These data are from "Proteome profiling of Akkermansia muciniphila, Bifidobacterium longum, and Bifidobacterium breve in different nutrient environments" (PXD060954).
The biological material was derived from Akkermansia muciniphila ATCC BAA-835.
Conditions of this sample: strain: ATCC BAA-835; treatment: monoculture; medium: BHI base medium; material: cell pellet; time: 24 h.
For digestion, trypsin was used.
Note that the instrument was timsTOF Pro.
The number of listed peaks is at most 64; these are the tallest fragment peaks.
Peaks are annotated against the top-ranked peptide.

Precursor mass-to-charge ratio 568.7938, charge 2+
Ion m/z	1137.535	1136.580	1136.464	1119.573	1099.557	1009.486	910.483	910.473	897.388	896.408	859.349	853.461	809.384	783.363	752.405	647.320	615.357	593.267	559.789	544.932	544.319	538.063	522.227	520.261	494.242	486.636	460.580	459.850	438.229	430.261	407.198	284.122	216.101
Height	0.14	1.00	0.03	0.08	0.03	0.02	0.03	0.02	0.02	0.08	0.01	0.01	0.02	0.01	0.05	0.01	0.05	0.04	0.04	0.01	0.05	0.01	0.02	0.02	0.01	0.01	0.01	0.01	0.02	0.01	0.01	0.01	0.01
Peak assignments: y5 544.319, y6 +A 615.357, y7 +H 752.405, y8 +T 853.461, y9 +G 910.483, y10²⁺ +E 520.261, b3 +PEG 284.122, b5 +TH 522.227, b6 +A 593.267, p-H2O²⁺ 559.789, p 1136.580
First choice: PEGTHAGQLAR
Probability: 0.99
Modified residues: none | Elemental formula: C47H77N17O16 | Intensity explained: 68% | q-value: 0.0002 | Species: Akkermansia muciniphila | Precursor neutral mass: 1135.573 Da | Specificity: one end was not made by the enzyme